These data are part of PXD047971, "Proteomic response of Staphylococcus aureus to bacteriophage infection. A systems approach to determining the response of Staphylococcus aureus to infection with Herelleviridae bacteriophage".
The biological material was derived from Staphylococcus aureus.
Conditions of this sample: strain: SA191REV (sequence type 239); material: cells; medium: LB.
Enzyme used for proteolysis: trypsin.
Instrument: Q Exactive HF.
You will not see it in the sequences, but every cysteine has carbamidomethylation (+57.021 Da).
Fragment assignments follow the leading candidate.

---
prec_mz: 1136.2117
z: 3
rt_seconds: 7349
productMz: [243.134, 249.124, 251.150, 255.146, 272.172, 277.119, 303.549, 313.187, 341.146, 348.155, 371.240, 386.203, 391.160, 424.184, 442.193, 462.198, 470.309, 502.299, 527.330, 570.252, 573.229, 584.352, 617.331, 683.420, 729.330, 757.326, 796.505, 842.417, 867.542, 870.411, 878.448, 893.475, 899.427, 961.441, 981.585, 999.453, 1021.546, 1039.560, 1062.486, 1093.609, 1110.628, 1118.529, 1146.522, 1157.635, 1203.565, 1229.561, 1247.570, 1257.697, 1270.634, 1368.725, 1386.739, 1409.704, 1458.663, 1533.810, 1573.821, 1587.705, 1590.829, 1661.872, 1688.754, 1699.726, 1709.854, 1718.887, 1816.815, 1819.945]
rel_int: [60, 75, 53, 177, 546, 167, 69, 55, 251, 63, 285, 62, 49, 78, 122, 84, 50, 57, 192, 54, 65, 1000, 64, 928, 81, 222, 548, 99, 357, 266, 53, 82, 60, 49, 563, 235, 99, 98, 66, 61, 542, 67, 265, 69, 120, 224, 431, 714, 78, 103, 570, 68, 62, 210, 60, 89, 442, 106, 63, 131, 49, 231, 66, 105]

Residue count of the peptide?
The peptide is 32 residues long.

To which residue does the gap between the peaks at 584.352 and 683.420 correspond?
Spacing 99.068 -> valine (V), residue mass 99.068.

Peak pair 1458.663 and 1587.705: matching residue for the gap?
The interval measures 129.042 and matches glutamate (E), residue mass 129.043.

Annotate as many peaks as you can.
272.17 -> y2, 371.24 -> y3, 470.31 -> y4, 527.33 -> y5, 584.35 -> y6, 683.42 -> y7, 796.51 -> y8, 867.54 -> y9, 981.59 -> y10, 1110.63 -> y11, 1257.70 -> y12, 1386.74 -> y13, 1533.81 -> y14, 1590.83 -> y15, 1661.87 -> y16, 1718.89 -> y17, 1819.95 -> y18, 757.33 -> b7, 870.41 -> b8, 999.45 -> b9, 1146.52 -> b10, 1247.57 -> b11, 1458.66 -> b13, 1587.71 -> b14, 1688.75 -> b15, 1816.82 -> b17, 255.15 -> y2-NH3, 1093.61 -> y11-NH3, 1368.73 -> y13-H2O, 1229.56 -> b11-H2O, 729.33 -> a7, 842.42 -> a8, 1118.53 -> a10, 243.13 -> internal IE, 249.12 -> internal FT, 251.15 -> internal HI, 277.12 -> internal EF, 313.19 -> internal VGGV, 341.15 -> internal PNE, 391.16 -> internal FEN, 424.18 -> internal FEF, 442.19 -> internal TPNE, 462.20 -> internal FENA, 570.25 -> internal PNETGA

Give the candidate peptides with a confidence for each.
{"GQYGDVHIEFTPNETGAGFEFENAIVGGVVPR": 0.99}

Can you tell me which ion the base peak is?
mz=584.352; ion=y6; description=the last 6 residues (GGVVPR), charge 1+